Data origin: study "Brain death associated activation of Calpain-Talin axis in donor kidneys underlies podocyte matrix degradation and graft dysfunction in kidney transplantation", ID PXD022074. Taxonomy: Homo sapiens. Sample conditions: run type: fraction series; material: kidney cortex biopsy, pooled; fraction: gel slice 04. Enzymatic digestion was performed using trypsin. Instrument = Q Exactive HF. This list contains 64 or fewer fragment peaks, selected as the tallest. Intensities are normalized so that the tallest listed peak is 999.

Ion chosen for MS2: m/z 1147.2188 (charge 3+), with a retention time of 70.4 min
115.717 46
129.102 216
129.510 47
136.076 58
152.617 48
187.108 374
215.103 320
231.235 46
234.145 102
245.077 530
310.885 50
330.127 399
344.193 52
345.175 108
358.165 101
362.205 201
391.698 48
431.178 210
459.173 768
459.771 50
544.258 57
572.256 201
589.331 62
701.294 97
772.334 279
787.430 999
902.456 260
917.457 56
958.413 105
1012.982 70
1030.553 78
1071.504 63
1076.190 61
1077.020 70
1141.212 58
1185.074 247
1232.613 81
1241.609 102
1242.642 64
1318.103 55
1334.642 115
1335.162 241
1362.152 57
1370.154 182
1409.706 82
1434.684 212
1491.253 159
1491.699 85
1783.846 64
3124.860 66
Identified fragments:
mz,ion
129.102,y1-H2O
136.076,imm. Y
187.108,a2
215.103,b2
234.145,y2
245.077,int DE
330.127,b3
344.193,y3-H2O
345.175,y3-NH3
362.205,y3
431.178,a4
459.173,b4
544.258,a5
572.256,b5
589.331,y5
701.294,b6
772.334,b7
787.430,y7
902.456,y8
958.413,b8
1012.982,y18(2+)
1030.553,y9
1071.504,b9
1077.020,y19(2+)
1141.212,prec-H2O(3+)
1185.074,y21(2+)
1232.613,y22-H2O(2+)
1241.609,y22(2+)
1318.103,b23-H2O(2+)
1334.642,y23(2+)
1370.154,y24(2+)
1409.706,y12
1434.684,y25(2+)
1491.253,y26(2+)
1783.846,y16
Sequence: DVDEIEAWISEKLQTASDESYKDPTNIQSK 99%
PTMs: none
Elemental formula: C148H231N37O57
Calculated monoisotopic mass: 3438.6315 Da
Precursor mass error: +0.9 ppm
Matched intensity: 87%
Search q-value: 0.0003
Taxon: Homo sapiens